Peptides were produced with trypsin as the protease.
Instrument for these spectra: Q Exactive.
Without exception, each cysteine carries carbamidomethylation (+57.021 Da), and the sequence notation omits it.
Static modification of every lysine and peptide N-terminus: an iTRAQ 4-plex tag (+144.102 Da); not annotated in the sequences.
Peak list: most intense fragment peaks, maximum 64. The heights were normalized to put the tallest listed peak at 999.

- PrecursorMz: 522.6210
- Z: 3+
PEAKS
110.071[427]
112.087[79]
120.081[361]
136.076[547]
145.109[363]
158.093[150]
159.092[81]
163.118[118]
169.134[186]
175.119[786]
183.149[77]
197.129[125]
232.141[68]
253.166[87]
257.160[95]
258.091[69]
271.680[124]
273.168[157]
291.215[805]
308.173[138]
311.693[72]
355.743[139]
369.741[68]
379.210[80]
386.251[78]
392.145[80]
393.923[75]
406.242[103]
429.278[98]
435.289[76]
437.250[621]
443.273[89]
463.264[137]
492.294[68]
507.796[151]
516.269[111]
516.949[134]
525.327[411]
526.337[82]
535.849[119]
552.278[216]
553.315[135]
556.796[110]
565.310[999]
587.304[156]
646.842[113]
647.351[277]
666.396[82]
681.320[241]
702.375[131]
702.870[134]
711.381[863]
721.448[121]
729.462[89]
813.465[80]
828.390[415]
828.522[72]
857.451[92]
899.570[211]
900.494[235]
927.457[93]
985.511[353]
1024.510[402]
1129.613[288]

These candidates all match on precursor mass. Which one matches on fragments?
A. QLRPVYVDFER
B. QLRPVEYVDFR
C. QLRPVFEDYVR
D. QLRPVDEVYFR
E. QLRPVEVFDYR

QLRPVFEDYVR, option C. Count the b and y ions that match: 9 for A, 9 for B, 17 for C, 9 for D and 9 for E.

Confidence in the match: firm, 99%
Assignments: R-NH3 immonium 112.087; F immonium 120.081; Y immonium 136.076; tag ion 145.109; y(1)-NH3 158.093; internal-PV-CO 169.134; y(1) 175.119; internal-PV 197.129; y(2)-NH3 257.160; b(3)^2+ 271.680; b(1) 273.168; b(4)-NH3^2+ 311.693; b(5)^2+ 369.741; b(2) 386.251; internal-FED 392.145; y(3) 437.250; b(6)^2+ 443.273; b(7)^2+ 507.796; precursor-NH3^3+ 516.949; b(3)-NH3 525.327; y(4) 552.278; b(8)-NH3^2+ 556.796; b(8)^2+ 565.310; b(9)^2+ 646.842; y(10)^2+ 647.351; y(5) 681.320; b(5)-NH3 721.448; y(6) 828.390; y(7) 927.457; y(8) 1024.510; b(8) 1129.613